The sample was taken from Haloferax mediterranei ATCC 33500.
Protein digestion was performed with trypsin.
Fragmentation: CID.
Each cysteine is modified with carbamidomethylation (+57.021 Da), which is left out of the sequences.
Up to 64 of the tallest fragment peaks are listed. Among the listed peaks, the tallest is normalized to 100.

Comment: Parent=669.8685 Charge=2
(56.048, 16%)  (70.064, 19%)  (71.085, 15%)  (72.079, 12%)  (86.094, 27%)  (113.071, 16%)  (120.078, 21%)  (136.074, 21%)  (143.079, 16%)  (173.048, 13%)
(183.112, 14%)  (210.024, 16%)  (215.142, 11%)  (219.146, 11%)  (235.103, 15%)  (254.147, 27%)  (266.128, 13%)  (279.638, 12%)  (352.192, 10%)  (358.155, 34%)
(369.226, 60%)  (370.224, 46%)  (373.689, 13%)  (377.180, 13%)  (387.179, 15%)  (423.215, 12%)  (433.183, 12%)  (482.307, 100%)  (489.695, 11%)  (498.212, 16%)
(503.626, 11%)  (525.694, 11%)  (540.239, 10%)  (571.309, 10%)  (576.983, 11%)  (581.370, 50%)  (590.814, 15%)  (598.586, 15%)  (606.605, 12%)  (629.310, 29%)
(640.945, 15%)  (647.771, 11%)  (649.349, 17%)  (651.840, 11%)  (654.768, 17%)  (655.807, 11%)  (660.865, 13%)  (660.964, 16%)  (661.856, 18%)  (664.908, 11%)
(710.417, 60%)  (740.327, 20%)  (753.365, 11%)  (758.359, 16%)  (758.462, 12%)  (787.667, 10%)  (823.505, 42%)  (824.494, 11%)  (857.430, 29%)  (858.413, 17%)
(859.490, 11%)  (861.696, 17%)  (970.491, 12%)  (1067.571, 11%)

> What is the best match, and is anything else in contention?
GTLDELEVIPRP
Assignment confidence: 99%

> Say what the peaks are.
70.06 = immonium P | 72.08 = immonium V | 86.09 = immonium L/I | 254.15 = b3-H2O | 352.19 = y3-NH3 | 369.23 = y3 | 482.31 = y4 | 498.21 = b5-H2O | 581.37 = y5 | 629.31 = b6 | 660.87 = prec-H2O 2+ | 710.42 = y6 | 758.36 = b7 | 823.51 = y7 | 857.43 = b8 | 970.49 = b9 | 1067.57 = b10

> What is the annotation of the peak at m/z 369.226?
m/z 369.226 is due to y3, that is, the last 3 residues (PRP), charge 1+.

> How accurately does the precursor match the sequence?
The calculated m/z equals 669.8668; accordingly, the error equals +2.5 ppm.

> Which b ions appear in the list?
b6, b7, b8, b9 and b10.